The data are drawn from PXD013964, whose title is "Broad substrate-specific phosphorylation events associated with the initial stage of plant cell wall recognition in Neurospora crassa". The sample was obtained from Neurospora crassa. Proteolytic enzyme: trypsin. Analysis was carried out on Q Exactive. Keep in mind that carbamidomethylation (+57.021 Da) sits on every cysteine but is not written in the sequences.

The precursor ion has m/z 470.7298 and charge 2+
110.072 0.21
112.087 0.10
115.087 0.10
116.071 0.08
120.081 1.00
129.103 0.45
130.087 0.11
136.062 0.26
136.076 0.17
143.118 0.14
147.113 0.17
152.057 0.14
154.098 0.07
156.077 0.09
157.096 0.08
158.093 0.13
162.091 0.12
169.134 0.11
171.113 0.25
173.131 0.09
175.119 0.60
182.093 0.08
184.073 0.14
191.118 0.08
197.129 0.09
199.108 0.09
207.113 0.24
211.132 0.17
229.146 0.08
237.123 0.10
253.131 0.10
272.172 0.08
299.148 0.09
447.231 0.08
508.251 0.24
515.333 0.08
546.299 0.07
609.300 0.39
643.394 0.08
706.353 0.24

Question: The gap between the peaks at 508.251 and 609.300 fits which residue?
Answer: Gap: 101.049 | Match: threonine (T) | Residue mass: 101.048

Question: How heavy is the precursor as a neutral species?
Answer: That works out to 939.445 Da: (m/z − 1.00728) × 2.

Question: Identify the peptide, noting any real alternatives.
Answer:
  FSPTGFER (0.98)

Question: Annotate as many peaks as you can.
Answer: 112.087 (imm. R-NH3); 120.081 (imm. F); 158.093 (y1-NH3); 171.113 (int. PT-CO); 175.119 (y1); 199.108 (int. PT); 207.113 (a2); 508.251 (y4); 609.300 (y5); 706.353 (y6)